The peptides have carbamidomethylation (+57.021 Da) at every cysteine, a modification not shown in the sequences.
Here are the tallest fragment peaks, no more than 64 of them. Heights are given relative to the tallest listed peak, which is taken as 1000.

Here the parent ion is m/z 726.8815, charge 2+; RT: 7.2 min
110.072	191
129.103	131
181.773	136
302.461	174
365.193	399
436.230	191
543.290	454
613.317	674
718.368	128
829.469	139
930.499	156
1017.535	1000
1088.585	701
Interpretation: LNHASTTGKPAAER, 90%
Modified residues: none | Chemical formula: C60H101N21O21 | Calculated monoisotopic mass: 1451.7481 Da | Mass error: +0.2 ppm | Intensity explained: 87% | Cleavages seen: 5 of 13 | From protein: tRNA selenocysteine-associated protein 1 (100113884, A0A7M7G596) | Protein's organism: Nasonia vitripennis | Measured neutral mass: 1451.748 Da | Residues whose order the peaks leave open: L1-N2, T6-K9, P10-R14
Fragment annotation: y5 (543.290), y9 (930.499), y10 (1017.535), y11 (1088.585), y12^2 (613.317), b3 (365.193), b4 (436.230), precursor-NH3^2 (718.368), imm H (110.072)

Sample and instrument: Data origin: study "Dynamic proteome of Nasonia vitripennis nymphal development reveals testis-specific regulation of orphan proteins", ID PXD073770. The sample was sourced from Nasonia vitripennis. The protein sample was treated with trypsin for digestion. Instrument: Q Exactive HF.